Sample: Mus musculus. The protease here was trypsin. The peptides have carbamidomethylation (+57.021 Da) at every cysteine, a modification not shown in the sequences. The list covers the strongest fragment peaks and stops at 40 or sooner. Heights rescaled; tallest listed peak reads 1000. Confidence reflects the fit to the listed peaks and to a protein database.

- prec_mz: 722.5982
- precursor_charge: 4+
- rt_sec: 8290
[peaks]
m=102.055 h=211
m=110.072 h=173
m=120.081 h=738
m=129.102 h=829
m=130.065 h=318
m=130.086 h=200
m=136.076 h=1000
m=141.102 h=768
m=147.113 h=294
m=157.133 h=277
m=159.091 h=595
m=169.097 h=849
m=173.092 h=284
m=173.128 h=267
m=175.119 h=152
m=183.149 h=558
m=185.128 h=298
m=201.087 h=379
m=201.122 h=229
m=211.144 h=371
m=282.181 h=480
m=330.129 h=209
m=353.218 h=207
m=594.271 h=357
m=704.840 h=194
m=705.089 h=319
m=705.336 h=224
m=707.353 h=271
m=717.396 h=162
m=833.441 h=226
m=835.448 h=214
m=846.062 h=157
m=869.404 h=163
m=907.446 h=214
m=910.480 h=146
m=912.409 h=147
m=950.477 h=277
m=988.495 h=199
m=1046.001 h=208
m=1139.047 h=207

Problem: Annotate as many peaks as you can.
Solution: imm E at 102.06, y(1)-H2O+ at 129.10, y(1)-NH3+ at 130.09, imm Y at 136.08, a(2)+ at 141.10, y(1)+ at 147.11, int LA-CO at 157.13, imm W at 159.09, b(2)+ at 169.10, int AE-CO at 173.09, int PL-CO at 183.15, int LA at 185.13, int AE at 201.09, int PL at 211.14, b(3)+ at 282.18, int AEE at 330.13, b(4)+ at 353.22, y(4)+ at 594.27, y(22)++++ at 704.84, y(22)++++ isotope at 705.09, y(22)++++ 2nd isotope at 705.34, y(5)+ at 707.35, y(11)++ at 717.40, y(13)++ at 833.44, y(6)+ at 835.45, y(20)+++ at 869.40, b(8)+ at 912.41, y(7)+ at 950.48, y(15)++ at 988.50, y(16)++ at 1046.00, y(17)++ at 1139.05

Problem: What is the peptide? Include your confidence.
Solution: APLAEEWDYM(+15.99)TMKELLDKICWTK
Probability correct: 0.90
Alternatives: APLAEEWDYMTM(+15.99)KELLDKICWTK (confidence 0.05)